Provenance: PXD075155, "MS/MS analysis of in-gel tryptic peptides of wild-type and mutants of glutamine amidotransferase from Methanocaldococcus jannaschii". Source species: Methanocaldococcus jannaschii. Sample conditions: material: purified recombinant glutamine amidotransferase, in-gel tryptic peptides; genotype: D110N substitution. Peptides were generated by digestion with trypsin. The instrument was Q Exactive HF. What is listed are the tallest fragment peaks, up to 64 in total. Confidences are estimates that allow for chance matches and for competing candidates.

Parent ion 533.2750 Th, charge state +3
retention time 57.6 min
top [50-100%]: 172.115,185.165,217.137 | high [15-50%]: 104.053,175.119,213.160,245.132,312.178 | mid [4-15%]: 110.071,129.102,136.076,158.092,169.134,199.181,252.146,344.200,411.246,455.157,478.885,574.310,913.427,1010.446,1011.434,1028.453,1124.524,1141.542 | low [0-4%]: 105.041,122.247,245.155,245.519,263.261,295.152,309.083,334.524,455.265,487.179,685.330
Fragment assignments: 104.053 M immonium | 110.071 H immonium | 136.076 Y immonium | 158.092 y1-17 | 175.119 y1 | 185.165 internal IV-28 | 213.160 internal IV | 217.137 a2 | 245.132 b2 | 295.152 y2-17 | 312.178 y2 | 344.200 b3 | 411.246 y3 | 574.310 y4 | 913.427 y8 | 1010.446 y9-18 | 1011.434 y9-17 | 1028.453 y9 | 1141.542 y10
Suggested sequence: MIVILDN(-17.03)GGQYVHR (0.40); or MIVILDNGGQ(-17.03)YVHR (0.35)
Measured neutral mass: 1596.803 Da